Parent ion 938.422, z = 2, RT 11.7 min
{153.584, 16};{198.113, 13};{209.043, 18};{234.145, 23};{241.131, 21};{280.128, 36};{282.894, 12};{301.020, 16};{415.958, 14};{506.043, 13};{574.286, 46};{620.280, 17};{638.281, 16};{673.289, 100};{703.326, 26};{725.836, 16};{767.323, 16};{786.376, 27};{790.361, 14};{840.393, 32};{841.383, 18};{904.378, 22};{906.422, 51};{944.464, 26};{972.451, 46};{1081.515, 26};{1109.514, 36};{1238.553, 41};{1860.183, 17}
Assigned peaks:
673.289 b6
906.422 precursor-CH4SO^2
574.286 y5-CH4SO
972.451 b8
1238.553 b10
1109.514 b9
786.376 b7
703.326 y6-CH4SO
1081.515 a9
234.145 y2
904.378 y7
241.131 b2-NH3
767.323 y6
638.281 y5
Likeliest peptide: TREGNDLWHEM(+15.99)QESK - 90%
Calculated mass: 1874.8217 Da
Explained intensity: 64%
Backbone bonds with an ion: 6 of 14
Source protein: ATP synthase subunit beta (atpD, A0A0K2G7Z8)
Location: 192-206

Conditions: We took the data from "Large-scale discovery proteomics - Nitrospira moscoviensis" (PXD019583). The sample under study is from Nitrospira moscoviensis. Sample conditions: strain: M-1; genome: NZ_CP011801.1; material: cells; medium: NOB mineral salts medium with nitrite; setting: membrane bioreactor, steady state; extract: membrane protein fraction (DDM solubilised). The proteins underwent trypsin digestion. Spectrometer: Q Exactive.